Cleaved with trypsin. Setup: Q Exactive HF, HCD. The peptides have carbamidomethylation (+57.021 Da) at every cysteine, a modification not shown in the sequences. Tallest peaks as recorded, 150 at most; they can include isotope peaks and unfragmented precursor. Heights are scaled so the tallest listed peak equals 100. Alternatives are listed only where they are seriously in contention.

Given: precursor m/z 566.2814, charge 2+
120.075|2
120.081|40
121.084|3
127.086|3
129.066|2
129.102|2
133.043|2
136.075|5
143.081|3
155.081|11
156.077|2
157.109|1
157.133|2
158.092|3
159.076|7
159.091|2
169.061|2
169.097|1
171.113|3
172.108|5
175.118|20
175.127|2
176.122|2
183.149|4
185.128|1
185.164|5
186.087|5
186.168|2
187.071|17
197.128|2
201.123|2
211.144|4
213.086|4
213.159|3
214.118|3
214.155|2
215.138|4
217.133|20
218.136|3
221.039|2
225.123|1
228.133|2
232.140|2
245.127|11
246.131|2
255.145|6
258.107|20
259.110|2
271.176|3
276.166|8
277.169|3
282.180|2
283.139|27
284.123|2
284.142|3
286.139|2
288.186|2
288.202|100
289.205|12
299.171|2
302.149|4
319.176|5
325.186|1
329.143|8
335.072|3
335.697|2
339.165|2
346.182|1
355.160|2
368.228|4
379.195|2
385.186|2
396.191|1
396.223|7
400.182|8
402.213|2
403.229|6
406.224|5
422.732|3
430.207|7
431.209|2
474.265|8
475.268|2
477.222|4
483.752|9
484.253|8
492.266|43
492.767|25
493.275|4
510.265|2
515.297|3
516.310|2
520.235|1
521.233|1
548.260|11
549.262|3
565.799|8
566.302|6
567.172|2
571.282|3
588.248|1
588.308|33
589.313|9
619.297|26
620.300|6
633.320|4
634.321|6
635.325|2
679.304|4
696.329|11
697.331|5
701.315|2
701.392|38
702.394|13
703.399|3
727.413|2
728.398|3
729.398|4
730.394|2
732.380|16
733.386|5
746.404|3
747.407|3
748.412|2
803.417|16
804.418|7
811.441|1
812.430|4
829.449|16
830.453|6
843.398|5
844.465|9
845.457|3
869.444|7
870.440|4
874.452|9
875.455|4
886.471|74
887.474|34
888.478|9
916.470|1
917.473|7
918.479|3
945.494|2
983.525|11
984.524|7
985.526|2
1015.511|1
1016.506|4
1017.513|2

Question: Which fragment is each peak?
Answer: 619.297 -> y6+ | 258.107 -> b3+ | 175.118 -> y1+ | 187.071 -> b2+ | 732.380 -> y7+ | 803.417 -> y8+ | 548.260 -> y5+ | 874.452 -> y9+ | 329.143 -> b4+ | 400.182 -> b5+ | 159.076 -> a2+ | 804.418 -> y8+ isotope | 620.300 -> y6+ isotope | 733.386 -> y7+ isotope | 875.455 -> y9+ isotope | 477.222 -> y4+ | 158.092 -> y1-NH3+ | 549.262 -> y5+ isotope | 402.213 -> y8++ | 169.061 -> b2-H2O+ | 232.140 -> y2+ | 176.122 -> y1+ isotope | 945.494 -> y10+ | 259.110 -> b3+ isotope | 346.182 -> y3+ | 157.109 -> y1-H2O+

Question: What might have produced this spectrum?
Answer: DAAAALAAMNGR, 99%
Likely also present: FPGQLNADLR (2+, m/z 565.80): 245.127 -> b2+ | 288.202 -> y2+ | 302.149 -> b3+ | 403.229 -> y3+ | 430.207 -> b4+ | 474.265 -> y4+ | 588.308 -> y5+ | 701.392 -> y6+ | 829.449 -> y7+ | 843.398 -> b8+ | 886.471 -> y8+ | 983.525 -> y9+